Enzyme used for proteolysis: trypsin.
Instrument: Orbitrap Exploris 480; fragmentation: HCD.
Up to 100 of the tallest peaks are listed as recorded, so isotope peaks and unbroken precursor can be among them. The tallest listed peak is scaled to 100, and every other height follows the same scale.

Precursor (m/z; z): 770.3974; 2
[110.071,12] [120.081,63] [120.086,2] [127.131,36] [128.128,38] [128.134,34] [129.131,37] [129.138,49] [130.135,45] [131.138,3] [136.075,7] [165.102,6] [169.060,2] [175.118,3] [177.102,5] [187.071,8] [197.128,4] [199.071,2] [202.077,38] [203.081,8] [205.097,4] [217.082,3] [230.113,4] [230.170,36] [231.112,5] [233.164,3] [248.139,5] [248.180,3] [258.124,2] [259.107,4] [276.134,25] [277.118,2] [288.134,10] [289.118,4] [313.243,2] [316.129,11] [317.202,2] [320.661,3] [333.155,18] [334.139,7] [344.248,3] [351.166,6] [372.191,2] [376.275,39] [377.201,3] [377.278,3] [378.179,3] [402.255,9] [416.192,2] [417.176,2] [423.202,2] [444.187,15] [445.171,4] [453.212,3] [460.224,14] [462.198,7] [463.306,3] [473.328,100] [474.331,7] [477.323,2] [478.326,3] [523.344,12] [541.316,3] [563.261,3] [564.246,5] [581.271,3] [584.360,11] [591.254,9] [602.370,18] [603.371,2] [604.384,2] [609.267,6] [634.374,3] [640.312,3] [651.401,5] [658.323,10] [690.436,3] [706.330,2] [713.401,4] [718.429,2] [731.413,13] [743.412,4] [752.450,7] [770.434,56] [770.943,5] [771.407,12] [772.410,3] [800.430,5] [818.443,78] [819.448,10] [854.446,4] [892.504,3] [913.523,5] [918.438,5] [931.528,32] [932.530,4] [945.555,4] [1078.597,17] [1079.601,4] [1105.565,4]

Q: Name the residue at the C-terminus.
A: That is lysine (K).

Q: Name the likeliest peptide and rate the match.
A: EGFQFISEEPK(+229.16)
Certainty: high

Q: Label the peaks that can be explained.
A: y1 +K(+229.16) (376.28), y2 +P (473.33), y3 +E (602.37), y4 +E (731.41), y5 +S (818.44), y6 +I (931.53), y7 +F (1078.60), b2 +EG (187.07), b3 +F (334.14), b4 +Q (462.20), b5 +F (609.27), y3-H2O (584.36), y4-H2O (713.40), y5-H2O (800.43), y6-H2O (913.52), b2-H2O (169.06), b3-H2O (316.13), b4-H2O (444.19), b4-NH3 (445.17), b5-H2O (591.25), a5 (581.27), int. GF-CO (177.10), int. SE-H2O (199.07), int. GF (205.10), int. SE (217.08), int. FQ-CO (248.14), int. FQ (276.13), int. GFQ (333.16), int. FQF (423.20), Imm-F (120.08), tag ion (230.17), reporter ion (127.13), reporter ion (128.13), reporter ion (128.13), reporter ion (129.13), reporter ion (129.14), reporter ion (130.14), reporter ion (131.14), y1 iso1 (377.28), y2 iso1 (474.33), y3 iso1 (603.37), y5 iso1 (819.45), y6 iso1 (932.53), y7 iso1 (1079.60)

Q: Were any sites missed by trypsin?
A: Missed cleavages: none.

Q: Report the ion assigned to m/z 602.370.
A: What appears at m/z 602.370 is y3, namely the last 3 residues (EPK), charge 1+.

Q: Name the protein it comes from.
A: Methylmalonyl-CoA epimerase (mce, A0A1Z3W842, Chryseobacterium indologenes), residues 94 to 104 (not unique: other genes encoding it, 1).